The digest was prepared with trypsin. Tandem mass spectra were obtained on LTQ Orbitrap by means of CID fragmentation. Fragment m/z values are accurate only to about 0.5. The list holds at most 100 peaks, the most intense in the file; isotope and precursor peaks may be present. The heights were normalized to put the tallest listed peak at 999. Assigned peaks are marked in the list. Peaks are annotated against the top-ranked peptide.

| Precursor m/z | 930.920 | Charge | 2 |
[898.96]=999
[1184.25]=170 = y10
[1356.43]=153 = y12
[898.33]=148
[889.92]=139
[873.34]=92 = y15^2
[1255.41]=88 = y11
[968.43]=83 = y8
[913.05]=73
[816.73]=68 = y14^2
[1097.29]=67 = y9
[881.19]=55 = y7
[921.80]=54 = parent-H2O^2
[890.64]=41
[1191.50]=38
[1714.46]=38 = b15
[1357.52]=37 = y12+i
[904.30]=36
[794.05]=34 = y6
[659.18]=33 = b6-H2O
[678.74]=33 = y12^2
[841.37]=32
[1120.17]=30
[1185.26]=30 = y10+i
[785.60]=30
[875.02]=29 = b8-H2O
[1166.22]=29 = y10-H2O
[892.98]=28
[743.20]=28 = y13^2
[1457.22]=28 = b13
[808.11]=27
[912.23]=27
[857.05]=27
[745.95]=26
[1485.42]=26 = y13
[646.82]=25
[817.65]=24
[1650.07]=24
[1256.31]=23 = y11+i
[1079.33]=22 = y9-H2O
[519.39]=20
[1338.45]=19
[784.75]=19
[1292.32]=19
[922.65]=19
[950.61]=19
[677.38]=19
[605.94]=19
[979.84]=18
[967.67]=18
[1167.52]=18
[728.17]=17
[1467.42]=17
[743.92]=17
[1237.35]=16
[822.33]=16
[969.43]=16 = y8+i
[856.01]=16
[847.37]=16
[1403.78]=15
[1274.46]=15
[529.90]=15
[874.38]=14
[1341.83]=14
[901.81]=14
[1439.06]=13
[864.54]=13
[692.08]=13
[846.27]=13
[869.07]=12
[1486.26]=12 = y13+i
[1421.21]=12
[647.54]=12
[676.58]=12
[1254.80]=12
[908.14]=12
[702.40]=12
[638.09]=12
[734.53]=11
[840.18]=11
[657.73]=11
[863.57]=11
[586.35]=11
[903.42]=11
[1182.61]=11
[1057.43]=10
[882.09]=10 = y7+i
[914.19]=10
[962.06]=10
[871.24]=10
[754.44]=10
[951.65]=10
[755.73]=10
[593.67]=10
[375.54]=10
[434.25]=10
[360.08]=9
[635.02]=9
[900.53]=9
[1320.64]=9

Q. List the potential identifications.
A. DLFETASESSM[Oxidation]QDKEK
Confidence in the match: 0.99
Alternative assignments: nothing close

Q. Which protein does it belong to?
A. Oligopeptide transport system permease protein (C8U37_10836, A0A2T5IKX8), residues 18 to 33.

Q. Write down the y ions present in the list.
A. y6, y7, y8, y9, y10, y11, y12, y13, y14 and y15.

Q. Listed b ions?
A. b13 and b15.